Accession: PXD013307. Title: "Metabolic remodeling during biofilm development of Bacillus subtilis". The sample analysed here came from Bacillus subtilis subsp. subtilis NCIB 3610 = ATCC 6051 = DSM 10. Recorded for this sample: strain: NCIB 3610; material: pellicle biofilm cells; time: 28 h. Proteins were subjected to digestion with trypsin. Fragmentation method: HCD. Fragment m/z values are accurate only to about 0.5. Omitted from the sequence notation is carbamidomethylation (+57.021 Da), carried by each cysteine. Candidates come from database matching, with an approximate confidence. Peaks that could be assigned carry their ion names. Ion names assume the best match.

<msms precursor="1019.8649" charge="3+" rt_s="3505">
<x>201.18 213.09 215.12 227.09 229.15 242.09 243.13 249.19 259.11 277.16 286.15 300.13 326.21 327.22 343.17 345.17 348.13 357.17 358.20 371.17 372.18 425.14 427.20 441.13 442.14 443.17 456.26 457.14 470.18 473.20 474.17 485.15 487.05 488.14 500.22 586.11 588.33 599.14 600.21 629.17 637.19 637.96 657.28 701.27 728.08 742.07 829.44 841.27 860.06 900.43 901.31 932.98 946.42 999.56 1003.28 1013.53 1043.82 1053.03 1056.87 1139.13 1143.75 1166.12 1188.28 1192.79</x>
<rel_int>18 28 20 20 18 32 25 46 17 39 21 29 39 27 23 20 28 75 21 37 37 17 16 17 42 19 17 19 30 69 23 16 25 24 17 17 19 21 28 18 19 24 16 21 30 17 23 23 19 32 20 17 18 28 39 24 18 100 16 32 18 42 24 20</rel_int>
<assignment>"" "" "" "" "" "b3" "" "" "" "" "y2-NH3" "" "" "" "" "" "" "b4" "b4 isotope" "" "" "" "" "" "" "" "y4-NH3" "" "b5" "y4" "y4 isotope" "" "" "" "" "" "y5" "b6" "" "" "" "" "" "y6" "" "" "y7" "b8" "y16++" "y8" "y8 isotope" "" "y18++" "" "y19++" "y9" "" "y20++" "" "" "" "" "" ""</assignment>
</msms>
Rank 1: AAVDIEELIVNGDTASADPYLAQLDGIRK, 99%
PTMs: none | Intensity explained: 38% | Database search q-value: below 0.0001